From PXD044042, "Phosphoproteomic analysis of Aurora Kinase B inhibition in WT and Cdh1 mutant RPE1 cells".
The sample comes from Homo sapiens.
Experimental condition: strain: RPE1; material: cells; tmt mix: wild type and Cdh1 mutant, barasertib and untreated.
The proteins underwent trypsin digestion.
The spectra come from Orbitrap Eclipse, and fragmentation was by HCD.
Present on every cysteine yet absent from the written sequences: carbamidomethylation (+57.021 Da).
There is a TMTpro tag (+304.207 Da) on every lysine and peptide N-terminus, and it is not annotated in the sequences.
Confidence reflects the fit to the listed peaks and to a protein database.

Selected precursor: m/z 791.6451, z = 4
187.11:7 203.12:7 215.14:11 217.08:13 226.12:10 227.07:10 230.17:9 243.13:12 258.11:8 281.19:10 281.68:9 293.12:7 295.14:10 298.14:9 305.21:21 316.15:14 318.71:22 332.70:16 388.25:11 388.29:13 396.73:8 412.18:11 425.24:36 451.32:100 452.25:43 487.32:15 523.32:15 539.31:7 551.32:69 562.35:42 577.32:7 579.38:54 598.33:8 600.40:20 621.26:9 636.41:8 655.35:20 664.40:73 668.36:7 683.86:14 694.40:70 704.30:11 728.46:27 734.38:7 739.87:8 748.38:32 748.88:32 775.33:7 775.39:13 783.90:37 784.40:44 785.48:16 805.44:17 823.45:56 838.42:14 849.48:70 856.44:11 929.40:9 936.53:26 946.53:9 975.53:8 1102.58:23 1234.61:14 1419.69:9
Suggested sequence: M(ox)VIQGPSS(ph)PQGEAMVTDVLEDQK
ID confidence: fair
Other candidates: M(ox)VIQGPS(ph)SPQGEAMVTDVLEDQK (speculative)
Too few site-determining ions to place the modification firmly.
Precursor neutral mass: 3162.551 Da
Fragment assignments for the leading candidate: 451.32: y1 | 664.40: b3 | 849.48: b5 | 694.40: y3 | 551.32: b2 | 823.45: y4 | 579.38: y2 | 452.25: b1 | 562.35: y2-17 | 728.46: b4-64 | 936.53: y5 | 1102.58: b8-98 | 305.21: cleaved tag | 600.40: b3-64 | 805.44: y4-18 | 785.48: b5-64 | 523.32: a2 | 487.32: b2-64 | 316.15: int(VTD) | 217.08: int(TD) | 243.13: int(LE) | 215.14: int(LE-28) | 412.18: int(PQGE) | 226.12: int(PQ) | 281.68: y2-17^2 | 298.14: int(VTD-18) | 946.53: b6 | 636.41: a3 | 258.11: int(GEA)
Likely interfering peptide: SFESTVGQGSDTYIYIFR [z=3] - 539.31: b2 | 598.33: y4 | 668.36: b3 | 856.44: b5 | 975.53: y7 | 1234.61: y10 | 1419.69: y12